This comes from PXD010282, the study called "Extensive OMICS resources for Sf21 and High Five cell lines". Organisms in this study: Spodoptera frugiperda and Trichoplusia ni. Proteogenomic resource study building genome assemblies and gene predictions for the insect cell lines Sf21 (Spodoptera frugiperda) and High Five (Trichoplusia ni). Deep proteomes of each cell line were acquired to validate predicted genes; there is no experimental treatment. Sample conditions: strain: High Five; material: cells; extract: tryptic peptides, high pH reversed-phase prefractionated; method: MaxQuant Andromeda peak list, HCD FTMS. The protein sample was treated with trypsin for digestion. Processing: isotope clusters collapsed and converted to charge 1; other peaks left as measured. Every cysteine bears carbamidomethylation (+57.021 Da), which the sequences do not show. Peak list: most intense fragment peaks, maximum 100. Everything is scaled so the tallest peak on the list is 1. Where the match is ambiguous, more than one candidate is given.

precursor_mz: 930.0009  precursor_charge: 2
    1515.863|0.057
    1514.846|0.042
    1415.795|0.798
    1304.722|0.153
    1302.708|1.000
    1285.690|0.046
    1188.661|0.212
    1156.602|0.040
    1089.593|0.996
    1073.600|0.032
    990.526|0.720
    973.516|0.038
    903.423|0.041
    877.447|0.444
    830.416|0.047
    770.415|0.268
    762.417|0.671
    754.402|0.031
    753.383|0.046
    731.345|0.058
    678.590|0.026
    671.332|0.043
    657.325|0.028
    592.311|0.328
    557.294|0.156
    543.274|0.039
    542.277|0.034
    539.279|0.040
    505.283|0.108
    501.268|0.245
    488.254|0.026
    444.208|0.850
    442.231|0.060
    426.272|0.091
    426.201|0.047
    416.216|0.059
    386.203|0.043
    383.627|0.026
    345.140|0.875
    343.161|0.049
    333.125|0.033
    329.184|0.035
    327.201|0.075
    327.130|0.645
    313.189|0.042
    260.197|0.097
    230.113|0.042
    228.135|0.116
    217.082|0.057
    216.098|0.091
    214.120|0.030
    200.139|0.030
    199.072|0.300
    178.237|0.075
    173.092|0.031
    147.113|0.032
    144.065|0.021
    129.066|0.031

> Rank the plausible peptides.
DTQVINVVLDGLSNMLK (firm, 99%)

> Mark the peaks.
y1 at 147.113; b2-H2O at 199.072; internal-QV-CO at 200.139; internal-NV at 214.120; b2 at 217.082; internal-QV at 228.135; internal-TQ at 230.113; y2 at 260.197; internal-NVV at 313.189; b3-H2O at 327.130; internal-VIN at 327.201; internal-TQV at 329.184; internal-SNM at 333.125; b3 at 345.140; a4 at 416.216; b4-H2O at 426.201; internal-VINV at 426.272; b4 at 444.208; y4-NH3 at 488.254; y4 at 505.283; b5-H2O at 539.279; b5 at 557.294; y5 at 592.311; b6 at 671.332; b7-NH3 at 753.383; y7 at 762.417; b7 at 770.415; y8 at 877.447; y9-NH3 at 973.516; y9 at 990.526; y10 at 1089.593; y11 at 1188.661; y12-NH3 at 1285.690; y12 at 1302.708; y13 at 1415.795; y14 at 1514.846